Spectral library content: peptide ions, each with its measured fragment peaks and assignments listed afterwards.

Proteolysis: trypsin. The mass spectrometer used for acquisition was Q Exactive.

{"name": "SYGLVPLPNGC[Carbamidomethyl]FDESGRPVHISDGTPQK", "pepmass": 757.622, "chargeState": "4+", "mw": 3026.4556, "mzs": [211.142,212.103,223.108,226.119,251.103,258.145,269.125,308.124,362.172,372.224,393.214,403.198,421.209,475.254,492.281,502.266,512.284,520.277,530.294,663.838,691.249,732.353,760.687,804.722,845.434,913.401,941.919,942.435,963.932,970.483,1016.472,1041.522,1083.568,1084.587,1140.531,1141.026,1141.512,1178.617,1316.571,1326.672,1436.606,1453.628,1478.769,1551.454,1607.818,1722.836,1768.780,1869.907,1886.962,1890.811,1908.834,1926.833,2029.932,2068.953,2086.959,2151.952,2183.979,2201.011,2211.977,2263.028,2281.035,2298.056,2413.169,2508.190], "intensities": [31,34,89,35,59,11,14,211,11,115,72,29,76,11,35,13,16,24,53,15,21,39,14,27,20,12,17,11,15,39,18,15,14,17,14,58,27,27,18,27,13,38,17,19,60,53,90,78,16,17,65,58,16,19,203,56,34,166,31,24,147,999,17,20], "assignment": ["internal-PL","internal-PN","a2","internal-PQ","b2","y2-17","internal-PNG","b3","","y3","a4","b4-18","b4","","a5","b5-18","y5-18","b5","y5","","internal-PNGC[Carbamidomethyl]FD","y7","","","y8","","","","","","","","","","","y21-17(2+)","","y11","","","","","y14","","y15","y16","","y17","","","","","y18","y19-18","y19","","y20-17","y20","","","y21-17","y21","","y23"]}
Match confidence: 0.99

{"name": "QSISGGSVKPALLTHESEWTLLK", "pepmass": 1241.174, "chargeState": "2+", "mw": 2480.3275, "mzs": [198.086,216.098,260.197,271.104,311.172,370.173,384.187,387.470,474.330,495.220,513.232,572.272,582.254,599.280,624.410,660.410,680.336,698.348,762.417,826.444,844.446,876.486,901.492,902.979,903.454,928.377,967.434,973.506,978.493,982.510,996.006,1005.019,1005.530,1094.073,1094.556,1097.527,1103.567,1112.084,1125.627,1142.587,1164.562,1168.633,1198.577,1243.634,1247.607,1265.619,1356.723,1361.684,1375.704,1378.697,1491.770,1549.760,1550.025,1572.905,1619.862,1637.893,1676.841,1698.886,1766.980,2074.028,2091.042,2153.151,2204.120,2464.303], "intensities": [36,30,24,29,49,58,30,146,49,21,46,25,83,68,27,70,63,45,33,28,33,71,21,21,25,23,27,25,101,23,24,23,33,28,34,29,35,28,25,67,43,39,34,123,49,37,77,36,35,39,133,132,128,36,67,999,52,60,88,185,134,39,202,968], "assignment": ["b2-18","b2","y2","","b3-18","","","","y4","","b6-17","","","b7-18","","y5","","b8-18","y13-17(2+)","b9-18","b9","y7","","","","","","","","","b19-17(2+)","","y8","","","","","","b12","y9","","y22-17(2+)","","y10","","","y11","","","","","","","","","y14","","","","","b20-18","y20","b21-18",""]}
Match confidence: 0.99

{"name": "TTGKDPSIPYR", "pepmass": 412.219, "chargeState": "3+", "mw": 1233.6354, "mzs": [86.095,87.056,88.040,91.055,101.071,102.055,110.072,115.087,116.071,119.049,120.081,124.039,129.103,130.087,136.076,141.066,143.118,147.113,158.092,159.076,171.149,175.108,175.119,185.092,186.124,187.071,187.144,200.017,203.103,218.150,226.119,233.128,249.160,261.123,283.140,284.171,299.138,301.150,310.176,313.187,327.133,338.182,402.198,417.225,418.209,435.235,460.251,467.226,473.240,480.260,485.235,503.246,548.319,599.278,609.299,635.349,636.304,641.304,669.321,687.331,732.405,847.429,875.433,959.510], "intensities": [750,43,39,27,48,56,160,18,22,27,95,32,402,225,644,134,42,202,33,156,28,72,313,34,84,57,100,51,47,21,21,65,58,20,22,21,114,45,145,55,64,168,37,24,96,999,26,38,51,55,77,111,57,21,94,59,93,65,146,130,405,49,19,24], "assignment": ["imm. L/I","","imm. D","","","","","","","","","","","","imm. Y","internal-TG-18","","","y1-17","internal-TG","","a2","y1","b2-18","internal-GK","","","","b2","","","internal-PY-28","","internal-PY","","","","internal-GKD","","","","y2","internal-TGKD","y3-18","y3-17","y3","","","","","b5-18","b5","y4","","","y5","","","b7-18","b7","y6","y7","",""]}
Match confidence: 0.99